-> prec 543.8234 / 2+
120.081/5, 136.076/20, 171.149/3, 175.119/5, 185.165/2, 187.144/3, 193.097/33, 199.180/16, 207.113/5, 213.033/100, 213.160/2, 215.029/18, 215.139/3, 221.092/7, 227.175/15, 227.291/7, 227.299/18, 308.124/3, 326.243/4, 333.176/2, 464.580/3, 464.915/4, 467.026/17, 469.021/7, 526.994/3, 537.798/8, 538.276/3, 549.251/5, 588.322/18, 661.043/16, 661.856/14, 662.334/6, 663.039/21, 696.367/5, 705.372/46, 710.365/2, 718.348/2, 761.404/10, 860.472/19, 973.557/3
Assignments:
333.18	y3
549.25	y5
662.33	y6
761.40	y7
860.47	y8
973.56	y9
227.18	b2
326.24	b3
199.18	a2
What it could be:
1. ILVVITDGEK	99%
Calculated mass: 1085.6332 Da
Matched intensity: 17%
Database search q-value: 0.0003
Protein's organism: Homo sapiens
Precursor neutral mass: 1085.632 Da
Residues whose order the peaks leave open: T6-D7, G8-K10

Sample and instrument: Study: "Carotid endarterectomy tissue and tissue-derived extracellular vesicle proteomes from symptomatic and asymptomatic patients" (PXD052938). organism=Homo sapiens. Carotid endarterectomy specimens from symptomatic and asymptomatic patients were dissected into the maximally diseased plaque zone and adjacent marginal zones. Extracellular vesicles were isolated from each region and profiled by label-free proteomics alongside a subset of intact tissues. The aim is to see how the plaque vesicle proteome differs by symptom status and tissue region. Digestion: trypsin. These are HCD spectra acquired on Orbitrap Exploris 480.